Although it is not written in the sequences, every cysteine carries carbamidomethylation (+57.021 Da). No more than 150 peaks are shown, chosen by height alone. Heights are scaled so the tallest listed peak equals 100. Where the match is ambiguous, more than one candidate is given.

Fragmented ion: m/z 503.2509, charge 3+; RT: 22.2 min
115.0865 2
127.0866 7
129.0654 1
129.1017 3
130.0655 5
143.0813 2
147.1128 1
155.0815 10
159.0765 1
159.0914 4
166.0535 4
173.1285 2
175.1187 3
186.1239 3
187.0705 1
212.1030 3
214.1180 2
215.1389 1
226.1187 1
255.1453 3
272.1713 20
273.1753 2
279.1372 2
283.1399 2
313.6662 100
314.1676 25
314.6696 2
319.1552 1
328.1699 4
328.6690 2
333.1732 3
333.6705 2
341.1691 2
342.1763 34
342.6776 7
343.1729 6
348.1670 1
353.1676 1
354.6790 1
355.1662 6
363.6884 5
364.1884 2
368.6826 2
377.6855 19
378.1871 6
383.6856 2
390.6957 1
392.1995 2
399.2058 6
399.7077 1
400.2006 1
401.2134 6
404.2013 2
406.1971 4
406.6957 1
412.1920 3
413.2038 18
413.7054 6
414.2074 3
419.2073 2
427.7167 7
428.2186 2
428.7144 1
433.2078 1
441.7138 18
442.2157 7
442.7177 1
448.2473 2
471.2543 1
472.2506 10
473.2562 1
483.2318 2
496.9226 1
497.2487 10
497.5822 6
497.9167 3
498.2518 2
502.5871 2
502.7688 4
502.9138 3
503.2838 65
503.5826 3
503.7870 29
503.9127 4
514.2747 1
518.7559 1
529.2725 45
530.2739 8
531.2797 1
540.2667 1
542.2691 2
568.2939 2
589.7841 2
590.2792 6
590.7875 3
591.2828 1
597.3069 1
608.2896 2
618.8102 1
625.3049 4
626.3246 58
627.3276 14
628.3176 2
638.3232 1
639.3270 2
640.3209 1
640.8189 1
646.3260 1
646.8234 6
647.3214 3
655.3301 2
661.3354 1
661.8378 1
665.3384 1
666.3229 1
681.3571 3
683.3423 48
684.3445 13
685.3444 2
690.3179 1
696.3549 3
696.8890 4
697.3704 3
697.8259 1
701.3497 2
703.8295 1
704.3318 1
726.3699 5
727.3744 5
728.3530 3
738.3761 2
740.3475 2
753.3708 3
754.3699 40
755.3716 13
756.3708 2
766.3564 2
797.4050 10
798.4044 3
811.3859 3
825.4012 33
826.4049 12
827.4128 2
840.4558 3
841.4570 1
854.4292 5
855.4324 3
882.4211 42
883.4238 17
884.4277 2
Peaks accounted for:
y6++	313.6662
y6	626.3246
y7	683.3423
y5	529.2725
b9	882.4211
b7	754.3699
y7++	342.1763
b8	825.4012
y6++ 13C	314.1676
y2	272.1713
b7++	377.6855
b9++	441.7138
b8++	413.2038
b9 13C	883.4238
y6 13C	627.3276
y7 13C	684.3445
b7 13C	755.3716
b8 13C	826.4049
b5	497.2487
a8	797.4050
y4	472.2506
internal PG	155.0815
y5 13C	530.2739
internal PG-CO	127.0866
y7++ 13C	342.6776
b9++ 13C	442.2157
b7++ 13C	378.1871
b8++ 13C	413.7054
b3	343.1729
y3	401.2134
a7	726.3699
a9	854.4292
Imm-W	159.0914
y7-H2O++	333.1732
a8 13C	798.4044
y2-NH3	255.1453
y1	175.1187
a9 13C	855.4324
b8++ 13C2	414.2074
b4-NH3++	212.1030
internal AGPG	283.1399
y6++ 13C2	314.6696
b9 13C2	884.4277
b8-H2O++	404.2013
b5 13C	498.2518
y2 13C	273.1753
internal AA-CO	115.0865
b7-H2O++	368.6826
y7 13C2	685.3444
internal PGWAA	483.2318
internal AA	143.0813
b8 13C2	827.4128
b7 13C2	756.3708
y13++	661.3354
b11++	518.7559
y13++ 13C	661.8378
internal AGP	226.1187
internal AG	129.0654
y7-NH3	666.3229
a2	159.0765
b9++ 13C2	442.7177
y4 13C	473.2562
y7-H2O	665.3384
b2	187.0705
y5 13C2	531.2797
Proposed sequence: GERPGWAAGPGAEPR, very strong
Mods: none
Molecular formula: C65H98N22O20
Precursor mass error: -1.3 ppm
Cleavages seen: 11 of 14
Neutral mass: 1506.731 Da
Residues whose order the peaks leave open: G1-E2, P4-G5, W6-A7

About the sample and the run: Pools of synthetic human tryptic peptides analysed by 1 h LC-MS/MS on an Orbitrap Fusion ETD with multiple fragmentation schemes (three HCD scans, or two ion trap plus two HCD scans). Experimental condition: run type: standard. Fragmentation was done with HCD. Material: synthetic peptides.